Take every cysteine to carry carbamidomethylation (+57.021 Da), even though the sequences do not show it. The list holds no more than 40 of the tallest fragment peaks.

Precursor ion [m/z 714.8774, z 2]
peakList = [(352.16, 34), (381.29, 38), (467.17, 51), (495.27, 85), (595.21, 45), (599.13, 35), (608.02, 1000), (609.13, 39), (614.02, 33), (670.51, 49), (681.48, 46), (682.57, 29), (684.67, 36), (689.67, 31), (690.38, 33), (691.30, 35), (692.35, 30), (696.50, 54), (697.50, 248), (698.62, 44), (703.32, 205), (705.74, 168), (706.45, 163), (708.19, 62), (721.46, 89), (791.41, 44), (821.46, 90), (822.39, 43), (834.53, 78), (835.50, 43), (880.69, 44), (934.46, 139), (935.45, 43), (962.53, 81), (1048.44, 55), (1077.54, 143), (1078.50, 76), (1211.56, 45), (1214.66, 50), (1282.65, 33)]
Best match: AE[Methyl]HDQLLLNYAK (probable)
Formula: C64H101N17O20
Calculated monoisotopic mass: 1427.7409 Da
Backbone bonds with an ion: 10 of 11
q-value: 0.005
Protein match: Lamin-B1 (Lmnb1, P14733)
Position in protein: 113-124
Species: Mus musculus
Neutral mass: 1427.740 Da
Order not shown by the fragments: A1-E2
Fragment ions: b3 at 352.16, y3 at 381.29, b4 at 467.17, y4 at 495.27, b5 at 595.21, y10²⁺ at 608.02, b6-H2O at 690.38, b6-NH3 at 691.30, y6-H2O at 703.32, p-H2O²⁺ at 705.74, b6 at 708.19, y6 at 721.46, b7 at 821.46, b7 iso1 at 822.39, y7 at 834.53, y7 iso1 at 835.50, b8 at 934.46, b8 iso1 at 935.45, y8 at 962.53, b9 at 1048.44, y9 at 1077.54, y9 iso1 at 1078.50, b10 at 1211.56, y10 at 1214.66, b11 at 1282.65

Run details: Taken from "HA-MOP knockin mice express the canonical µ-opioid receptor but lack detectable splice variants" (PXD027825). The sample derives from Mus musculus. Proteins were digested with trypsin. Acquisition: CID on LTQ Orbitrap Velos. Low-resolution MS/MS; allow 0.5 m/z on fragment masses.